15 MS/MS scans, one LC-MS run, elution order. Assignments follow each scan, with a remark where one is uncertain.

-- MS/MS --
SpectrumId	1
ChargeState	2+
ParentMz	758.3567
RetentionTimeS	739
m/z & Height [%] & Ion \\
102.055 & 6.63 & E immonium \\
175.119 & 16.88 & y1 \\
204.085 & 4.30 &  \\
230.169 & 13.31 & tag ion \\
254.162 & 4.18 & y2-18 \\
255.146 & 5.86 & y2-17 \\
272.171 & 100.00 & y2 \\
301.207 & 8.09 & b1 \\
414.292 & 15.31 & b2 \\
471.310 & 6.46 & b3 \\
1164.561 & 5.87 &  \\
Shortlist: {"[TMT6plex]-ALGSAQY[Phospho]EDPR": "65%", "[TMT6plex]-ALGS[Phospho]AQYEDPR": "35%"}
Source protein: Death-inducer obliterator 1 (DIDO1, Q9BTC0)
Species: Homo sapiens
Precursor neutral mass: 1514.699 Da

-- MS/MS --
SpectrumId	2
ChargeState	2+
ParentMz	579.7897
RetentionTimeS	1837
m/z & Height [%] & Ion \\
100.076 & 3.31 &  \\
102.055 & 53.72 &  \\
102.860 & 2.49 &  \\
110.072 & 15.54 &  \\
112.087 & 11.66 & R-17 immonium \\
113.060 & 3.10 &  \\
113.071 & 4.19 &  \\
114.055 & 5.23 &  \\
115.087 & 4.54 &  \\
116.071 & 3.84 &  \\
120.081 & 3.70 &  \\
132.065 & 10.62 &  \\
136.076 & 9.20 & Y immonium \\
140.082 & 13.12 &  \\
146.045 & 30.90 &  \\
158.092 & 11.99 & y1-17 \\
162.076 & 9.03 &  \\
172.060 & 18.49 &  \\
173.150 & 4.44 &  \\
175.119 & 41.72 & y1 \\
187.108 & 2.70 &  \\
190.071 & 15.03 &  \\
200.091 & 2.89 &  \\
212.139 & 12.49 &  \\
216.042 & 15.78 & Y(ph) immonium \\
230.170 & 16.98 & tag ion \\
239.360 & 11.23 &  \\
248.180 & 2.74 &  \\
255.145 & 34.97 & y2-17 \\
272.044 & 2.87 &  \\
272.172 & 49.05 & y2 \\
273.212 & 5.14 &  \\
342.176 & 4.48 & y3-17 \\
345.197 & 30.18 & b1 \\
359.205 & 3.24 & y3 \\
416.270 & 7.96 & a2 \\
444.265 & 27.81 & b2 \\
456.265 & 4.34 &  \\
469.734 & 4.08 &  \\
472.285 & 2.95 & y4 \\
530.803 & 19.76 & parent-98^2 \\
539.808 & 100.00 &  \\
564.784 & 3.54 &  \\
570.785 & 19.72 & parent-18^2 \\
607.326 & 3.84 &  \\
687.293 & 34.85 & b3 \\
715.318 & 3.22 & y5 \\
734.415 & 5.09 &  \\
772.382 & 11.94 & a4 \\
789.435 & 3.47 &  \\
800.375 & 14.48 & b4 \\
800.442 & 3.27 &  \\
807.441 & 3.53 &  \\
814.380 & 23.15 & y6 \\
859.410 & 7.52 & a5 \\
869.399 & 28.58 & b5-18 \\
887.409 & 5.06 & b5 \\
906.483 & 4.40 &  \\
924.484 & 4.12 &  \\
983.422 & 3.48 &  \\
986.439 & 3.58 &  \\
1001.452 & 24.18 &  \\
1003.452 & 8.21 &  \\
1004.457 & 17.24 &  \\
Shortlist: {"[TMT6plex]-DVY[Phospho]LSPR": "99%"}
Bonds covered: 6 of 6
Precursor neutral mass: 1157.565 Da

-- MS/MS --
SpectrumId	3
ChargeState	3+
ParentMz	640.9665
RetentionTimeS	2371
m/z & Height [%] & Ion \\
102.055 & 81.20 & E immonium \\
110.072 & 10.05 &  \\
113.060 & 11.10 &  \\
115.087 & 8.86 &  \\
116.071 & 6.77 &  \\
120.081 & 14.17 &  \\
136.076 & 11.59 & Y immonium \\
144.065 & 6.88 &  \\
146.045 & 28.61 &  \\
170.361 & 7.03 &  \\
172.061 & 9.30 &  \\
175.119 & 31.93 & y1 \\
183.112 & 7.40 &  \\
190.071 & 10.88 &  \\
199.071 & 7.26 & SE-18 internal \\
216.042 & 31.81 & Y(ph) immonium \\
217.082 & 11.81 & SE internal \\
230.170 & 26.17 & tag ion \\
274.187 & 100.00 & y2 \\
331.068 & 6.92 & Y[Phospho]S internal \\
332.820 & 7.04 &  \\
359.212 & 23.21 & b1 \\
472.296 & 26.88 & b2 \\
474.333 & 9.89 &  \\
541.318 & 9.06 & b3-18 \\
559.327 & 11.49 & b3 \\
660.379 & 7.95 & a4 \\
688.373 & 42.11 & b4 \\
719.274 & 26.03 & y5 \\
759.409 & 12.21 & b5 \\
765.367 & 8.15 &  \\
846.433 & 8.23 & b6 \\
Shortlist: {"[TMT6plex]-EISEASENIY[Phospho]SDVR": "95%"}
Bonds covered: 9 of 13
Source protein: Protein ELYS (AHCTF1, Q8WYP5)
Species: Homo sapiens
Precursor neutral mass: 1919.878 Da

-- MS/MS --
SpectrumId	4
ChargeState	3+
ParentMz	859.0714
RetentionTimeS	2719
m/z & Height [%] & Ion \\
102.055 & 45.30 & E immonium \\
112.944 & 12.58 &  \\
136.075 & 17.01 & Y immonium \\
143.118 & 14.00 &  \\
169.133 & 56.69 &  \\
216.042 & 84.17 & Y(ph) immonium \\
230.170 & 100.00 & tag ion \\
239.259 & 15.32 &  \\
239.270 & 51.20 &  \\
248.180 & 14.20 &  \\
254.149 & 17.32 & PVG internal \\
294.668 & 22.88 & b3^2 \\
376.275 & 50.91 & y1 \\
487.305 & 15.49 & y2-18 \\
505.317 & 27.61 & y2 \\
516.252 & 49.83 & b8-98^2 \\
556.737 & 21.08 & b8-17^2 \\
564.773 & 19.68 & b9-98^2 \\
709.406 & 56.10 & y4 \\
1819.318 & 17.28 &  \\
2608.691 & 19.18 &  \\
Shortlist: {"[TMT6plex]-RSDSASS[Phospho]EPVGIY[Phospho]QGFEK[TMT6plex]": "45%", "[TMT6plex]-RSDSAS[Phospho]SEPVGIY[Phospho]QGFEK[TMT6plex]": "25%", "[TMT6plex]-RSDS[Phospho]ASSEPVGIY[Phospho]QGFEK[TMT6plex]": "15%", "something unlisted": "15%"}
Source protein: Protein kinase C delta type (PRKCD, Q05655)
Species: Homo sapiens
Precursor neutral mass: 2574.192 Da

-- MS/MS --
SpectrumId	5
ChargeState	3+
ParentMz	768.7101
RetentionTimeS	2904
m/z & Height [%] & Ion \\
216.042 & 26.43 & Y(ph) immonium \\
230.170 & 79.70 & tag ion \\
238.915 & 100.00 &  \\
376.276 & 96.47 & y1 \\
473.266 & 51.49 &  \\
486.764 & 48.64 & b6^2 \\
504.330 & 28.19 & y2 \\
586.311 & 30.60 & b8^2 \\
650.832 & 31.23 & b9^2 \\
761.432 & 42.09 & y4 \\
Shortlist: {"[TMT6plex]-RSWGQQAQEY[Phospho]QEQK[TMT6plex]": "90%"}
Bonds covered: 6 of 13
Source protein: F-actin-uncapping protein LRRC16A (CARMIL1, Q5VZK9)
Species: Homo sapiens
Precursor neutral mass: 2303.108 Da

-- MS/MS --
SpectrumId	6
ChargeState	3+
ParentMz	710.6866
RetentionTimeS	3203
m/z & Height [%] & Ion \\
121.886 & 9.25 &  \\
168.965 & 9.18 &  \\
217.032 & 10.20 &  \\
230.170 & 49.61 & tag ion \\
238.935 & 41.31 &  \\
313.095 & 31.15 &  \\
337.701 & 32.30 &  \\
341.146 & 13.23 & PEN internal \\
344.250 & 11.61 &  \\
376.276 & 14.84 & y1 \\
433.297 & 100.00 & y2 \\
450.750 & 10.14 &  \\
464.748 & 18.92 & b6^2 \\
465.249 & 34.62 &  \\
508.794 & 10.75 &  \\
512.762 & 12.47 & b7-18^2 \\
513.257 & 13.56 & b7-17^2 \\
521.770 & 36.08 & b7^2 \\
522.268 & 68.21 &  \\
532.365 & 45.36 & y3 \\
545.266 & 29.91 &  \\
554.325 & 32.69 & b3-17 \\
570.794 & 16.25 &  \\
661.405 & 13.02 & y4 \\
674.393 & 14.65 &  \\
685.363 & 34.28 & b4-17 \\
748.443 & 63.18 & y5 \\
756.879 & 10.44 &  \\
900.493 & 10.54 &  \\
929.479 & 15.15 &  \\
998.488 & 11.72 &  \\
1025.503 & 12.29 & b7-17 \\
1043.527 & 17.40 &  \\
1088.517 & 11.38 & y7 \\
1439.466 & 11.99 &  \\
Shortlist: {"[TMT6plex]-RGQMPENPY[Phospho]SEVGK[TMT6plex]": "98%"}
Bonds covered: 7 of 13
Source protein: SH3 and multiple ankyrin repeat domains protein 2 (SHANK2, Q9UPX8)
Species: Homo sapiens
Precursor neutral mass: 2129.038 Da

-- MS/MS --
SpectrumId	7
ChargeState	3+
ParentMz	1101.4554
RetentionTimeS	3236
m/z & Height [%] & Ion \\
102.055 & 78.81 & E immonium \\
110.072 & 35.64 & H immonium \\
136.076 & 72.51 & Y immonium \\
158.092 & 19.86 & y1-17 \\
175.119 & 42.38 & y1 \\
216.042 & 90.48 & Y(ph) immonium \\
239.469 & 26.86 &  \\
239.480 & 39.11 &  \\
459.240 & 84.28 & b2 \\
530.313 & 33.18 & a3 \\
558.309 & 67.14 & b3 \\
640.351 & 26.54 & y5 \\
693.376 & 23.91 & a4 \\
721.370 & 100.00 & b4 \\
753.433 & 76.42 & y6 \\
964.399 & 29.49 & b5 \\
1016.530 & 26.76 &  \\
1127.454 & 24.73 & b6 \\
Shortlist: {"[TMT6plex]-DNVYY[Phospho]YDEEGGGEEDQDFDLSQLHR": "85%", "something unlisted": "15%"}
Bonds covered: 8 of 24
Source protein: Cadherin-1 (CDH1, P12830)
Species: Homo sapiens
Precursor neutral mass: 3301.344 Da

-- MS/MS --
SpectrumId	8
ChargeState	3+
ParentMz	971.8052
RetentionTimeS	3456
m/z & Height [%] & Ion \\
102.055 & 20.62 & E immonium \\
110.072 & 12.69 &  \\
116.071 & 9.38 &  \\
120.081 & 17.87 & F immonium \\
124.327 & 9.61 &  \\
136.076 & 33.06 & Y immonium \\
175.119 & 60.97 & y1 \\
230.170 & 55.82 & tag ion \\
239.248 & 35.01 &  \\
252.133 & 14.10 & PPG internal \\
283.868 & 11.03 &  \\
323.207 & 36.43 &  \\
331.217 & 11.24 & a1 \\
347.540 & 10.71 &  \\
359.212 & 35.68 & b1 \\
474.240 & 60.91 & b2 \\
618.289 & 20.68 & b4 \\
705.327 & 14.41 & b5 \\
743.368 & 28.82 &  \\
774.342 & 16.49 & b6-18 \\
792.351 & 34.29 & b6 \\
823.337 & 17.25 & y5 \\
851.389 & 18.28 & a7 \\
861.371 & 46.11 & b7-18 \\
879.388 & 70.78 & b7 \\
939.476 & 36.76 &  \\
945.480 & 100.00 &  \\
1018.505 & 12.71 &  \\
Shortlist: {"[TMT6plex]-EDSGSSSPPGVFLEK[TMT6plex]DY[Phospho]EIYR": "55%", "[TMT6plex]-EDSGSSSPPGVFLEK[TMT6plex]DYEIY[Phospho]R": "35%"}
Source protein: Rho GTPase-activating protein 39 (ARHGAP39, Q9C0H5)
Species: Homo sapiens
Precursor neutral mass: 2912.394 Da

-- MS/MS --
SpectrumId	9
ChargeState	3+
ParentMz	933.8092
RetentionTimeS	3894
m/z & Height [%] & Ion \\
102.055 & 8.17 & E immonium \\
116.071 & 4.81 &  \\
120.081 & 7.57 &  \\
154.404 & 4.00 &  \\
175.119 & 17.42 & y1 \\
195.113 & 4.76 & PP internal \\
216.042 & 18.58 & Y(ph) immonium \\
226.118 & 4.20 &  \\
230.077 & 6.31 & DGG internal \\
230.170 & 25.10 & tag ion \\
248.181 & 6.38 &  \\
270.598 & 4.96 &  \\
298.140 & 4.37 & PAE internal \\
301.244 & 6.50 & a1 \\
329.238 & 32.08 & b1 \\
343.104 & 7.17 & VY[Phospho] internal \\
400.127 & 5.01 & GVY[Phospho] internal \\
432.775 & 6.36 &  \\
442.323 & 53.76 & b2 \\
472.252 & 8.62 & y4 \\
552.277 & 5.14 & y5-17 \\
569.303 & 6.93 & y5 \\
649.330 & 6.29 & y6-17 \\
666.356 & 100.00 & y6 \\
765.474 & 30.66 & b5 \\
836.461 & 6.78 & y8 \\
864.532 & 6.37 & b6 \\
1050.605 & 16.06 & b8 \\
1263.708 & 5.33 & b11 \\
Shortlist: {"[TMT6plex]-VLPPEVADGGVVDSGVY[Phospho]AVPPPAER": "60%", "[TMT6plex]-VLPPEVADGGVVDS[Phospho]GVYAVPPPAER": "30%"}
Source protein: Breast cancer anti-estrogen resistance protein 1 (BCAR1, P56945)
Species: Homo sapiens
Precursor neutral mass: 2798.406 Da

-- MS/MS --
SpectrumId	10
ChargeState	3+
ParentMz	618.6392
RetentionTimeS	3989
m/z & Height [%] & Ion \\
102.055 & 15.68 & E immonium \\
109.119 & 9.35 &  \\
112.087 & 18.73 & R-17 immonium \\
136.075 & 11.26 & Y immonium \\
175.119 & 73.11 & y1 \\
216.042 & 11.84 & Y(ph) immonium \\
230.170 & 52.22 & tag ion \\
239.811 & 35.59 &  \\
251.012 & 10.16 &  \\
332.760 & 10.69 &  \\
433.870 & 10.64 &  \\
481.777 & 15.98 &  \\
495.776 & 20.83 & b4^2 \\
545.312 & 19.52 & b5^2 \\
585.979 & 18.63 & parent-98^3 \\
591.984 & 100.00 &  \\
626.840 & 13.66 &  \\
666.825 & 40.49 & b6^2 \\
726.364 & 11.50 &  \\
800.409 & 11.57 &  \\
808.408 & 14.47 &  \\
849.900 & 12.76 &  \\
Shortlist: {"[TMT6plex]-C[Carbamidomethyl]NK[TMT6plex]EVY[Phospho]FAER": "90%"}
Bonds covered: 4 of 9
Source protein: Cysteine-rich protein 1 (CRIP1, P50238)
Species: Homo sapiens
Precursor neutral mass: 1852.896 Da

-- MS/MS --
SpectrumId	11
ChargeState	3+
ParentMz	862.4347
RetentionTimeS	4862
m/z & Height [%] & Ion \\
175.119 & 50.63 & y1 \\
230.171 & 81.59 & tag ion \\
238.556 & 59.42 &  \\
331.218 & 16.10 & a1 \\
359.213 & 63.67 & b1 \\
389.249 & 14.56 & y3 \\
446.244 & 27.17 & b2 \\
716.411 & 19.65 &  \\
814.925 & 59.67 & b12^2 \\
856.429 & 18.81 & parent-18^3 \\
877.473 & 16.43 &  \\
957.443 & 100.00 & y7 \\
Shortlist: {"[TMT6plex]-ESPPTGDSGK[TMT6plex]VDPVY[Phospho]ETLR": "90%"}
Bonds covered: 5 of 18
Source protein: SH3 and cysteine-rich domain-containing protein 2 (STAC2, Q6ZMT1)
Species: Homo sapiens
Precursor neutral mass: 2584.282 Da

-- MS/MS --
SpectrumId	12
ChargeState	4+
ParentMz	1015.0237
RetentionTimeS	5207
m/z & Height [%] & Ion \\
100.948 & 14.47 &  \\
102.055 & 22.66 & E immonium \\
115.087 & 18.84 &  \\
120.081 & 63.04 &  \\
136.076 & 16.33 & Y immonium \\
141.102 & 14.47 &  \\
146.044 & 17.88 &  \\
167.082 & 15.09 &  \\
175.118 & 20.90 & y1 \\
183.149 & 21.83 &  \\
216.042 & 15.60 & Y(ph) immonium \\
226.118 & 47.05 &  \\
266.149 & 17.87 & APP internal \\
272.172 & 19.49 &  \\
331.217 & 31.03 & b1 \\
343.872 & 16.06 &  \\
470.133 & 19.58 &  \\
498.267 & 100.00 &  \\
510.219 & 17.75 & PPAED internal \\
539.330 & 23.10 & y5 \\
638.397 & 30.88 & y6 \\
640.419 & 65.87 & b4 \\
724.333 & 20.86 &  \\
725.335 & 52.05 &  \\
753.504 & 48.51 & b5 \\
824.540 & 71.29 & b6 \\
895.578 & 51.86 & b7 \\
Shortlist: {"[TMT6plex]-TPLVLAAPPPDSPPAEDVYDVPPPAPDLY[Phospho]DVPPGLR": "35%", "[TMT6plex]-TPLVLAAPPPDSPPAEDVY[Phospho]DVPPPAPDLYDVPPGLR": "20%", "something unlisted": "45%"}
Precursor neutral mass: 4056.066 Da

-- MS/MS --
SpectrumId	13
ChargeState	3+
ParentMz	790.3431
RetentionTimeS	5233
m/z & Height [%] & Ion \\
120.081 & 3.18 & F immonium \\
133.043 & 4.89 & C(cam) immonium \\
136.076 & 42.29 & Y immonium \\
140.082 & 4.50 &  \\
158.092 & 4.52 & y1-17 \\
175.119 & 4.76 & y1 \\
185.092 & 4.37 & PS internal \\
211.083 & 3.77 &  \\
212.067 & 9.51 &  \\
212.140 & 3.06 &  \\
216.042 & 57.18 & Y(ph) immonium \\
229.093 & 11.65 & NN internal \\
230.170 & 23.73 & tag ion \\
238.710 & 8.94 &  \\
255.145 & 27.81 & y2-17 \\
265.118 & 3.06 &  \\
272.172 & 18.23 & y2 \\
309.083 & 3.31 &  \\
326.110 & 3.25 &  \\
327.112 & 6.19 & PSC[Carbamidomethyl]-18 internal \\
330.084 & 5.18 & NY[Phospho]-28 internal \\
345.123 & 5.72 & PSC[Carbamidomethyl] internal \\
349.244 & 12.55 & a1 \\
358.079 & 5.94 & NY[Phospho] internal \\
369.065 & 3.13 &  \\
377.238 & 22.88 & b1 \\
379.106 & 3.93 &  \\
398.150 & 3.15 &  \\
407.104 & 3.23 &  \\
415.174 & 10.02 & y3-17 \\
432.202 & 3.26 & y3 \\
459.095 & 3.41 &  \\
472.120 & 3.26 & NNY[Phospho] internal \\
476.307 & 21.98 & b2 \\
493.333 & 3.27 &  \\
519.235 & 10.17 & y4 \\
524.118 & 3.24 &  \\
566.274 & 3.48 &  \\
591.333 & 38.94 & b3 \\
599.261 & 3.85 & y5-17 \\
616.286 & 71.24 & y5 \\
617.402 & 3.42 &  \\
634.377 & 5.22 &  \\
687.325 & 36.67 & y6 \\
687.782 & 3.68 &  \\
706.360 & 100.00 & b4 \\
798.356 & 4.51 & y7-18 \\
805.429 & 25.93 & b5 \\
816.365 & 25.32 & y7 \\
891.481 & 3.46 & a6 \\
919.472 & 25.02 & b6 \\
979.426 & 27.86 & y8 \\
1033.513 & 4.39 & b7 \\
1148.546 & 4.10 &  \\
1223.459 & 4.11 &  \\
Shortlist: {"[TMT6plex]-FVDDVNNNY[Phospho]YEAPSC[Carbamidomethyl]PR": "98%"}
Bonds covered: 15 of 16
Source protein: Nik-related protein kinase (NRK, Q7Z2Y5)
Species: Homo sapiens
Precursor neutral mass: 2368.007 Da

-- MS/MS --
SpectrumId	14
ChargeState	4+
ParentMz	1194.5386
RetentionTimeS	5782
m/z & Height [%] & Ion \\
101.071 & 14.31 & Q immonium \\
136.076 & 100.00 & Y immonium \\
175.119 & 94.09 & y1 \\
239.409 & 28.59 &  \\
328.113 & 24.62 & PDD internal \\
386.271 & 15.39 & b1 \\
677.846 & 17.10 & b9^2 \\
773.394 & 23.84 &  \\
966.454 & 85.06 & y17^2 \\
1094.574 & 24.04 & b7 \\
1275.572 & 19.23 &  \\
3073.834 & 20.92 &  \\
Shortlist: {"[TMT6plex]-RVPEYYGPYSSQYPDDY[Phospho]QYYPPGVRPESIC[Carbamidomethyl]SMPAYDR": "15%", "[TMT6plex]-RVPEYYGPYSSQY[Phospho]PDDYQYYPPGVRPESIC[Carbamidomethyl]SMPAYDR": "15%", "[TMT6plex]-RVPEYYGPYSSQYPDDYQYY[Phospho]PPGVRPESIC[Carbamidomethyl]SMPAYDR": "10%", "[TMT6plex]-RVPEYYGPYS[Phospho]SQYPDDYQYYPPGVRPESIC[Carbamidomethyl]SMPAYDR": "5%", "something unlisted": "55%"}
Precursor neutral mass: 4774.125 Da

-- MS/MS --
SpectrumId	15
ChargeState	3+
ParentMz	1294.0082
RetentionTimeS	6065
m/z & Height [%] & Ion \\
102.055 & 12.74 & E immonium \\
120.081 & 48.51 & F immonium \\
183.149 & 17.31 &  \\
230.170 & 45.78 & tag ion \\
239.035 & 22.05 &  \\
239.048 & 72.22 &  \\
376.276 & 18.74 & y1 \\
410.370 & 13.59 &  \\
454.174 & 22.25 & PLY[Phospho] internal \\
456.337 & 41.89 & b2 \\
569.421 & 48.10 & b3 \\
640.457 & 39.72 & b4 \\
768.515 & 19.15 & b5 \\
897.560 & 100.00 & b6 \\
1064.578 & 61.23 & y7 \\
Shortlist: {"[TMT6plex]-LLIAQEPLY[Phospho]QC[Carbamidomethyl]LVTTETFETGVPFSDLEK[TMT6plex]": "80%", "something unlisted": "20%"}
Precursor neutral mass: 3879.003 Da

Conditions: Biological source: Homo sapiens. The study examines tyrosine kinase signaling networks downstream of HER2 inhibition in HER2-positive breast cancer cells, using a HER2-targeting DARPin, to look for a common adaptive response program. Phosphotyrosine peptides were enriched and quantified label-free by LC-MS. Tryptic digestion, phosphotyrosine immunoprecipitation followed by IMAC enrichment; label-free LC-MS/MS on a Q Exactive. Enzyme: trypsin. Spectra were acquired by HCD fragmentation; the instrument was Q Exactive.